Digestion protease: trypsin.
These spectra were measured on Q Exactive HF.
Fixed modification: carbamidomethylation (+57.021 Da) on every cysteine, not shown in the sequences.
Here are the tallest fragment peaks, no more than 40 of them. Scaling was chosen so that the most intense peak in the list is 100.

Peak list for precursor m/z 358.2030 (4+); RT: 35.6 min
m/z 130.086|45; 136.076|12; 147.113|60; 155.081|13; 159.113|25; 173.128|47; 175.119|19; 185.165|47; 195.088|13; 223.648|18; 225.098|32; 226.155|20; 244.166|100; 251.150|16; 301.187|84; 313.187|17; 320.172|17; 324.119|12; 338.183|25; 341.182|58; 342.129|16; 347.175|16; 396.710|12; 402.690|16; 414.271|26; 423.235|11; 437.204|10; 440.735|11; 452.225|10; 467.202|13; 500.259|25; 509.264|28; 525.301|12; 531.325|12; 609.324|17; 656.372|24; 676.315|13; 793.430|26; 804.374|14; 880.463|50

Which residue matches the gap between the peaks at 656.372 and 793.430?
The residue matching the gap of 137.058 is histidine (H), residue mass 137.059.

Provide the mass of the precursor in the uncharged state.
From (m/z − 1.00728) × 4 we get 1428.783 Da.

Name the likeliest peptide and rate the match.
1) LVSLHSHNQIGPK: confident, 99%

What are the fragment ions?
130.086,y(1)-NH3
147.113,y(1)
155.081,internal-GP
185.165,a(2)
225.098,internal-HS
226.155,y(2)-H2O
244.166,y(2)
251.150,internal-LH
301.187,y(3)
320.172,internal-SLH-H2O
338.183,internal-SLH
414.271,y(4)
440.735,y(8)++
467.202,internal-SHNQ
509.264,y(9)++
525.301,y(5)-NH3
609.324,y(11)++
656.372,y(6)
793.430,y(7)
880.463,y(8)